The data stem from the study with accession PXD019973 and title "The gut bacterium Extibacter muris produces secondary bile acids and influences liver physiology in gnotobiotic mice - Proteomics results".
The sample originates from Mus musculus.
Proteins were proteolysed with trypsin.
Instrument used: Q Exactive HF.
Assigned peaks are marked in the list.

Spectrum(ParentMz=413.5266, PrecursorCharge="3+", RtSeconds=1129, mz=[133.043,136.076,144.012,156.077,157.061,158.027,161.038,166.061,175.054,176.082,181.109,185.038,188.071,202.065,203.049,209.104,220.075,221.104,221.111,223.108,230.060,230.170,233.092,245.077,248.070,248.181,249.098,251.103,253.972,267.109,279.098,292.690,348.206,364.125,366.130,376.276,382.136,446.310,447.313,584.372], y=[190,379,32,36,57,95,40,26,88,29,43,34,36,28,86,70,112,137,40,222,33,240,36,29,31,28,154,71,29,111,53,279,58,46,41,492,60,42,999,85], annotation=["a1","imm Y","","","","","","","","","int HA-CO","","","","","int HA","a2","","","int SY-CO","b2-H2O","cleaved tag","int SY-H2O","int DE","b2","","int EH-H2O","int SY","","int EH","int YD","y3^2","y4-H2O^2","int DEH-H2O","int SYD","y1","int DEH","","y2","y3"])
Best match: C(cam)SYDEHAK(tmt)
Conf.: highly likely, 95%
Other contenders: none in contention
Modified residues: carbamidomethylation on C1 and a TMT 6/10/11-plex tag on K8
Calculated monoisotopic mass: 1237.5600 Da
Explained intensity: 82%
Order not fixed by the main ion series: C1-S2, Y3-E5